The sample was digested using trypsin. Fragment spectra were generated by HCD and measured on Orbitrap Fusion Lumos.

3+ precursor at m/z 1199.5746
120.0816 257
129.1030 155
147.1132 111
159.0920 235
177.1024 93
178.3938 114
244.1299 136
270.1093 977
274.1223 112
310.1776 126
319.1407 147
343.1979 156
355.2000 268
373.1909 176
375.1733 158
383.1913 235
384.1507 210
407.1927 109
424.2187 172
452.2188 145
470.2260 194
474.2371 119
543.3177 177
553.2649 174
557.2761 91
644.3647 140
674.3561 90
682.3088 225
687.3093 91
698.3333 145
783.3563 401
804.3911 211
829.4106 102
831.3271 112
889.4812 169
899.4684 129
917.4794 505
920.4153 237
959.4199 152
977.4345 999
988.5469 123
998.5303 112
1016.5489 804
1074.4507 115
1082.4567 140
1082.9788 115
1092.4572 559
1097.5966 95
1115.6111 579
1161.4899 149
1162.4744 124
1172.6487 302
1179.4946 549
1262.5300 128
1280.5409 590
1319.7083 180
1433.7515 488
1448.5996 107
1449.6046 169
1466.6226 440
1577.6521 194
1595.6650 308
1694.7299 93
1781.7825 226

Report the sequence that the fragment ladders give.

The precursor at m/z 1199.5746, charge 3+, has a neutral mass of 3595.702 Da.

y ladder, starting at 19.018 for water plus a proton, read from the C-terminus:
y1 147.1132: +128.0954 = K
y2 310.1776: +163.0644 = Y
y3 424.2187: +114.0411 = N
y4 553.2649: +129.0462 = E
y5 682.3088: +129.0439 = E
y6 783.3563: +101.0475 = T
y7 920.4153: +137.0590 = H
y8 977.4345: +57.0192 = G
y9 1092.4572: +115.0227 = possibly D
y10 1179.4946: +87.0374 = S
y11 1280.5409: +101.0463 = T
y12 1466.6226: +186.0817 = W
y13 1595.6650: +129.0424 = E
y14 1694.7299: +99.0649 = V
Going from the last y ion to the whole peptide (MH+): 1901.98 = residues left unassigned

Start at 1.007 (a proton) and follow the b series from the N-terminus:
b2 244.1299: +243.1226 = a gap, perhaps D + K, or R + S
b3 343.1979: +99.0680 = V
b5 543.3177: +200.1198 = a gap, perhaps L/I + S, or T + V
b6 644.3647: +101.0470 = T
b7 804.3911: +160.0264 = C(+57.02)
b8 917.4794: +113.0883 = L/I
b9 1016.5489: +99.0695 = V
b10 1115.6111: +99.0622 = V
b11 1172.6487: +57.0376 = G
b12 1319.7083: +147.0596 = F
b13 1433.7515: +114.0432 = N

Given the precursor mass, the b ion at 1433.7515 and the y ion at 1694.7299 break bonds that are 469.24 apart: residues left unassigned

These singly charged ions give only part of the sequence: [243.1226 Da]V[200.1198 Da]TC(+57.02)LVVGFN[469.24 Da]VEWTS[115.0227 Da]GHTEENYK. Leu and Ile weigh the same, so both are written L.

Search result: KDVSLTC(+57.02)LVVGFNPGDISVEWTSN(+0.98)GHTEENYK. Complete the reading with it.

KD weighs 243.122, for the gap of 243.1226.
SL weighs 200.116, for the gap of 200.1198.
PGDIS weighs 469.217, for the gap of 469.24.
N(+0.98) weighs 115.027, for the gap of 115.0227.
Whole peptide: calculated 3595.678 Da, measured 3595.702.

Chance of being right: 95%
Peak annotations: {"120.0816": "F immonium", "129.1030": "y(1)-18", "147.1132": "y(1)", "159.0920": "W immonium", "244.1299": "b(2)", "270.1093": "PGD internal", "274.1223": "C(+57.02)L internal", "310.1776": "y(2)", "319.1407": "GFN internal", "343.1979": "b(3)", "373.1909": "C(+57.02)LV internal", "375.1733": "LTC(+57.02) internal", "383.1913": "PGDI internal", "384.1507": "NPGD internal", "407.1927": "y(3)-17", "424.2187": "y(3)", "470.2260": "PGDIS internal", "474.2371": "TC(+57.02)LV internal", "543.3177": "b(5)", "553.2649": "y(4)", "644.3647": "b(6)", "682.3088": "y(5)", "783.3563": "y(6)", "804.3911": "b(7)", "889.4812": "a(8)", "899.4684": "b(8)-18", "917.4794": "b(8)", "920.4153": "y(7)", "959.4199": "y(8)-18", "977.4345": "y(8)", "988.5469": "a(9)", "998.5303": "b(9)-18", "1016.5489": "b(9)", "1074.4507": "y(9)-18", "1092.4572": "y(9)", "1097.5966": "b(10)-18", "1115.6111": "b(10)", "1161.4899": "y(10)-18", "1162.4744": "y(10)-17", "1172.6487": "b(11)", "1179.4946": "y(10)", "1262.5300": "y(11)-18", "1280.5409": "y(11)", "1319.7083": "b(12)", "1433.7515": "b(13)", "1448.5996": "y(12)-18", "1449.6046": "y(12)-17", "1466.6226": "y(12)", "1577.6521": "y(13)-18", "1595.6650": "y(13)", "1694.7299": "y(14)", "1781.7825": "y(15)"}